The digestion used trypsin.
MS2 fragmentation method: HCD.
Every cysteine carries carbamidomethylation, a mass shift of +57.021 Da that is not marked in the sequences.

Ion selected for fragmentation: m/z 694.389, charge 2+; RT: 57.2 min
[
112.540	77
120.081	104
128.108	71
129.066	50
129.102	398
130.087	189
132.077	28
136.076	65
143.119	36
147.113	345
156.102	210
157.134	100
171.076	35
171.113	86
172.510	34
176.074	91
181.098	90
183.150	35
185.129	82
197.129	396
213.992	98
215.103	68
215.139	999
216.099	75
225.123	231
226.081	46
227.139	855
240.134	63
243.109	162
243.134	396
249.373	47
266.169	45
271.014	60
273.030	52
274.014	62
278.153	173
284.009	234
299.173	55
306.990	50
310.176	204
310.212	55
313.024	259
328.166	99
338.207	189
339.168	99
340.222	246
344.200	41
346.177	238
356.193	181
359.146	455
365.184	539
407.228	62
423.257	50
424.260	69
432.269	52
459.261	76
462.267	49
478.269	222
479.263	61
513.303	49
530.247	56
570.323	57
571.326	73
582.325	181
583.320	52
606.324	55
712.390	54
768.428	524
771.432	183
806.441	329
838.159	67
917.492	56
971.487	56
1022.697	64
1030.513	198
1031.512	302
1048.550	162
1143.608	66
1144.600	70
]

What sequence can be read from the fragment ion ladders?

For precursor m/z 694.389 and charge 2+: neutral mass 1386.763 Da.

Series: y; read from: C-terminus; start: water plus a proton (19.018):
y1 147.113: +128.095 = K
y2 278.153: +131.040 = M
y3 365.184: +87.031 = S
y4 478.269: +113.085 = L/I
y5 606.324: +128.055 = Q
y7 806.441: +200.117 = a gap (could be L/I + S, or T + V, in either order)
y9 1048.550: +242.109 = a gap (could be E + L/I, or N + Q, in either order)
Final y -> MH+: 339.22 = a gap that this step does not resolve

Reading from the N-terminal end, the b series starts at a proton (1.007):
b1 156.102: +155.095 = L/I with the terminal +42.01
b2 227.139: +71.037 = A
b3 340.222: +113.083 = L/I
b5 582.325: +242.103 = a gap (could be N + Q, in either order)

Putting the steps together: [+42.0106]-LAL[242.103 Da][200.117 Da]QLSMK. This is not a full sequence. Leu and Ile weigh the same, so both are written L.

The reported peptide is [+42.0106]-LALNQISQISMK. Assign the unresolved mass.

242.103 = NQ (calculated 242.102)
200.117 = IS (calculated 200.116)
Whole peptide: calculated 1386.754 Da, measured 1386.763.

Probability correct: 90%
Interpreted peaks: 147.113 y1, 278.153 y2, 365.184 y3, 478.269 y4, 606.324 y5, 806.441 y7, 1048.550 y9, 156.102 b1, 227.139 b2, 340.222 b3, 582.325 b5, 129.102 y1-H2O, 130.087 y1-NH3, 1031.512 y9-NH3, 1143.608 y10-H2O, 1144.600 y10-NH3, 128.108 a1, 299.173 internal-ALN, 356.193 internal-LNQ